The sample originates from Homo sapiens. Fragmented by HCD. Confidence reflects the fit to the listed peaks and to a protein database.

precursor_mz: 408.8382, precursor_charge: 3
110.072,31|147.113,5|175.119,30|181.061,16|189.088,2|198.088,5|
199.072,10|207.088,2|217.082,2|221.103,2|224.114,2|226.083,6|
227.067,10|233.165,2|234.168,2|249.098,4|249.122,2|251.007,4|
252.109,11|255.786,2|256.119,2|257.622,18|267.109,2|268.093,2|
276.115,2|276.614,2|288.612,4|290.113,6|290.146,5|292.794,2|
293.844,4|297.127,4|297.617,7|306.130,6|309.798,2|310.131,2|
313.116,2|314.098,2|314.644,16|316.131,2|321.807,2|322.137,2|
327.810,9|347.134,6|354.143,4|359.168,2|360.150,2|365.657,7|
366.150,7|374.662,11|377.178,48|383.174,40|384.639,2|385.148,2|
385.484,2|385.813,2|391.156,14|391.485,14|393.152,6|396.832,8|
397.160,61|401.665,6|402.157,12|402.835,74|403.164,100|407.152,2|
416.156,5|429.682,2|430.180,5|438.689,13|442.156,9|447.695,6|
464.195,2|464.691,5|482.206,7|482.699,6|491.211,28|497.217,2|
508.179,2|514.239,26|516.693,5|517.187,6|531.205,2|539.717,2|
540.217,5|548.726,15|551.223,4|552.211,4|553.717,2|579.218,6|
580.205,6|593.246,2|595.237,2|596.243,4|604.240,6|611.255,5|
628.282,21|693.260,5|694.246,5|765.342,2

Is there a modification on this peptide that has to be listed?
The answer is no.

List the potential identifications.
{"QDSEHNHSDR": "very strong, 99%"}

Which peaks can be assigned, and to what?
  110.072 imm H
  175.119 y(1)
  189.088 int SE-28
  199.072 int SE-18
  217.082 int SE
  224.114 int HN-28
  226.083 b(2)-18
  227.067 b(2)-17
  249.098 int EH-18
  252.109 int HN
  257.622 y(4)^2
  267.109 int EH
  290.113 b(5)-18^2
  290.146 y(2)
  306.130 y(5)-17^2
  313.116 b(3)-18
  314.098 b(3)-17
  314.644 y(5)^2
  327.810 y(8)^3
  347.134 b(6)-18^2
  354.143 int SEH
  359.168 y(3)-18
  360.150 y(3)-17
  366.150 y(9)^3
  374.662 y(6)-17^2
  377.178 y(3)
  383.174 y(6)^2
  402.835 precursor-18^3
  403.164 precursor-17^3
  416.156 b(7)-17^2
  438.689 y(7)-18^2
  442.156 b(4)-18
  447.695 y(7)^2
  482.206 y(8)-18^2
  482.699 y(8)-17^2
  491.211 y(8)^2
  514.239 y(4)
  516.693 b(9)-18^2
  517.187 b(9)-17^2
  539.717 y(9)-18^2
  540.217 y(9)-17^2
  548.726 y(9)^2
  579.218 b(5)-18
  580.205 b(5)-17
  611.255 y(5)-17
  628.282 y(5)
  693.260 b(6)-18
  694.246 b(6)-17
  765.342 y(6)